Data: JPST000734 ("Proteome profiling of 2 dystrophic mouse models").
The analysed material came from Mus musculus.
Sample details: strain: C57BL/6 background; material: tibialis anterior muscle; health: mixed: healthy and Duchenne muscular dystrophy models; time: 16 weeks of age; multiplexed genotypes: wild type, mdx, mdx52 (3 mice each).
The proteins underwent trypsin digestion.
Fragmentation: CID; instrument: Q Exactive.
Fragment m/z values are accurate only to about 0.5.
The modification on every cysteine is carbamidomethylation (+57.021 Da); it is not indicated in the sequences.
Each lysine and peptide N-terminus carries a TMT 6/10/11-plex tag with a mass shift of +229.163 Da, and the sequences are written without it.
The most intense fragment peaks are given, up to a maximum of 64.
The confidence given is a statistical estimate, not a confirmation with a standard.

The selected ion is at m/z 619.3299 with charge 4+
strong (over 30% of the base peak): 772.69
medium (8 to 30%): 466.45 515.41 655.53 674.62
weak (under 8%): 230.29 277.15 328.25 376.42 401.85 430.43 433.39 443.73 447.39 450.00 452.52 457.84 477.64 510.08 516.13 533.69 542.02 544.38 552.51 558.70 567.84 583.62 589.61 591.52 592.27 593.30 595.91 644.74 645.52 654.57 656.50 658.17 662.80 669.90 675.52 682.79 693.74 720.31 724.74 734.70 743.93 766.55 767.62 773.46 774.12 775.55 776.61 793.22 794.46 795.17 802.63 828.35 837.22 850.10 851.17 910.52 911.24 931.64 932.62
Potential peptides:
#1 SLPQFEPVPLEHPHYEVAR	98%
Modified residues: only the fixed ones | Molecular formula: C112[13C]4H173N28[15N]O31 | Theoretical neutral mass: 2473.2957 Da | Explained intensity: 58% | Cleavages seen: 5 of 18 | Residues the ladder does not order: S1-L2, P3-Q4, P7-V8, P9-R19
Peak labels: 430.43 (b(2)), 466.45 (b(6)++), 655.53 (b(4)), 656.50 (b(4) 13C), 674.62 (y(11)++), 772.69 (y(13)++), 837.22 (y(14)++), 931.64 (b(6)), 932.62 (b(6) 13C)